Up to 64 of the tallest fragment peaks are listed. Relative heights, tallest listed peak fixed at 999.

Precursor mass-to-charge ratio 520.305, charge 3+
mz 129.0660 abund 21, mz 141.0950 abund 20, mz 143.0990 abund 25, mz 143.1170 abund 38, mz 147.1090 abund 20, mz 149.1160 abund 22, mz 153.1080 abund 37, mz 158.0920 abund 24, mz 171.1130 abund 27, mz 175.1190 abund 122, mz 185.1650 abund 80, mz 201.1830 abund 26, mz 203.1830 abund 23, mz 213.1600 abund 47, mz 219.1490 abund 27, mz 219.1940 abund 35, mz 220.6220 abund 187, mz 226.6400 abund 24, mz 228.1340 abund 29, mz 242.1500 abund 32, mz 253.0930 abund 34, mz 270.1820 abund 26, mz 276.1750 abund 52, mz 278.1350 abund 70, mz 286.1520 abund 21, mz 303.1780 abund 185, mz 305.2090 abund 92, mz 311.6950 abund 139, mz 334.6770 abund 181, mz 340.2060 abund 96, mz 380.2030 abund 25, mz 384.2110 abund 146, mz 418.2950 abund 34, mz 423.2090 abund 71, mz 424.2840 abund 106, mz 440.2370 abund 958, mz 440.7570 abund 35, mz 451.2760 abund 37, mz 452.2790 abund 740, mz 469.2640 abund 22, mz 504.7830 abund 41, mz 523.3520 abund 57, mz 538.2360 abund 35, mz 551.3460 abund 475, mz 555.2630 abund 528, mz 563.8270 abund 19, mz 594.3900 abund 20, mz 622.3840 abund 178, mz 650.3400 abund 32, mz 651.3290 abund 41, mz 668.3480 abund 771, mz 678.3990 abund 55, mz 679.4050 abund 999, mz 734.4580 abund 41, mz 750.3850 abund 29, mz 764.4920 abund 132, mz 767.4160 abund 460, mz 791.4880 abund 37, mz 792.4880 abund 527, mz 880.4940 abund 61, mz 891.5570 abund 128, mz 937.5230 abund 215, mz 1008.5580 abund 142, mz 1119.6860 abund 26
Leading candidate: [iTRAQ8plex]-FVAGLVLDHGAR
ID confidence: 99%
Alternatives: n/a
Mods: an iTRAQ 8-plex tag on the N-terminus | Theoretical neutral mass: 1557.8934 Da | Intensity explained: 90% | Backbone bonds with an ion: 10 of 11 | Source protein: Uncharacterized protein (PTTT1_LOCUS22563, A0A8J9X3V6) | Protein's organism: Phaeodactylum tricornutum | Order taken from the database: G10-A11
Fragment annotation: 175.1190: y1 | 303.1780: y3 | 440.2370: y4 | 220.6220: y4^2 | 555.2630: y5 | 278.1350: y5^2 | 668.3480: y6 | 334.6770: y6^2 | 767.4160: y7 | 384.2110: y7^2 | 880.4940: y8 | 440.7570: y8^2 | 937.5230: y9 | 469.2640: y9^2 | 1008.5580: y10 | 504.7830: y10^2 | 452.2790: b1 | 551.3460: b2 | 622.3840: b3 | 679.4050: b4 | 792.4880: b5 | 891.5570: b6 | 158.0920: y1-NH3 | 286.1520: y3-NH3 | 423.2090: y4-NH3 | 538.2360: y5-NH3 | 650.3400: y6-H2O | 651.3290: y6-NH3 | 750.3850: y7-NH3 | 424.2840: a1 | 523.3520: a2 | 594.3900: a3 | 764.4920: a5 | 129.0660: int AG | 143.1170: int VA-CO | 171.1130: int VA | 185.1650: int LV-CO | 213.1600: int LV | 228.1340: int VAG | 242.1500: int AGL | 253.0930: int DH | 270.1820: int GLV

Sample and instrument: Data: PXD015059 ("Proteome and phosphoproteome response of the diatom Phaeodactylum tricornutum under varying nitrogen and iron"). Species: Phaeodactylum tricornutum. Sample conditions: material: cells. enzyme=trypsin. The instrument in this experiment was LTQ Orbitrap Velos.